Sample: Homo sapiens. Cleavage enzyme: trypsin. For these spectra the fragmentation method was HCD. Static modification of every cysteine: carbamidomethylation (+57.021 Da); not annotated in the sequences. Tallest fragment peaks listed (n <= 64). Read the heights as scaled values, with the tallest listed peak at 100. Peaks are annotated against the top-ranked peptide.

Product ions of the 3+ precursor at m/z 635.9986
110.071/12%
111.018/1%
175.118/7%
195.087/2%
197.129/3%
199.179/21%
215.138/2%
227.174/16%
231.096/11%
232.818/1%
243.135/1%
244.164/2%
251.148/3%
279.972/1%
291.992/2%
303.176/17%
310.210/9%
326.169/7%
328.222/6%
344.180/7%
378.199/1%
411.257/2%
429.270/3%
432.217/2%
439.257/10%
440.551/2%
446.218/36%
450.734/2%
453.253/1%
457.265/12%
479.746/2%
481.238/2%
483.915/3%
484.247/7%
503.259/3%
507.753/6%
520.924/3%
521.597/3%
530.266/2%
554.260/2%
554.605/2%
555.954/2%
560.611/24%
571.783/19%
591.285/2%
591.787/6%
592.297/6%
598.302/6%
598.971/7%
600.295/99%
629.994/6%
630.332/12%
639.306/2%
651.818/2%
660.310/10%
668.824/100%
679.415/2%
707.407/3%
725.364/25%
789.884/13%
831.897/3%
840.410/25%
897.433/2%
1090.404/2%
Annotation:
y1 +R	175.118
y3 +AG	303.176
y4 +E	432.217
y5 +A	503.259
y9^2	450.734
y11^2 +GG	507.753
y13^2 +GA	571.783
y14^2 +G	600.295
y15^2 +H	668.824
y16^2 +I	725.364
y17^2 +E	789.884
y18^2 +T	840.410
y18^3	560.611
y19^3 +L	598.302
b2 +LL	227.174
b3 +T	328.222
b4 +E	457.265
b6 +IH	707.407
y14-H2O^2	591.285
y14-NH3^2	591.787
y15-NH3^2	660.310
y18-NH3^2	831.897
b3-H2O	310.210
b4-H2O	439.257
a2	199.179
a4	429.270
a6	679.415
prec-H2O^3	629.994
HG internal	195.087
LT-H2O internal	197.129
LT internal	215.138
TE internal	231.096
EI internal	243.135
IH internal	251.148
LTE-H2O internal	326.169
LTE internal	344.180
TEIH internal	481.238
Imm-H	110.071
prec-H2O^3 M+1	630.332
Sequence: LLTEIHGGAGGPSGRAEAGR
Match confidence: confident, 99%
Molecular formula: C79H132N28O27
Theoretical neutral mass: 1904.9817 Da
Precursor mass error: -4.0 ppm
Share of listed intensity explained: 84%
Protein match: Ubiquitin-conjugating enzyme E2 S (UBE2S, Q16763)
Location: 150-169
Measured neutral mass: 1904.974 Da
Order not fixed by the main ion series: G8-A9, P12-R15, A18-G19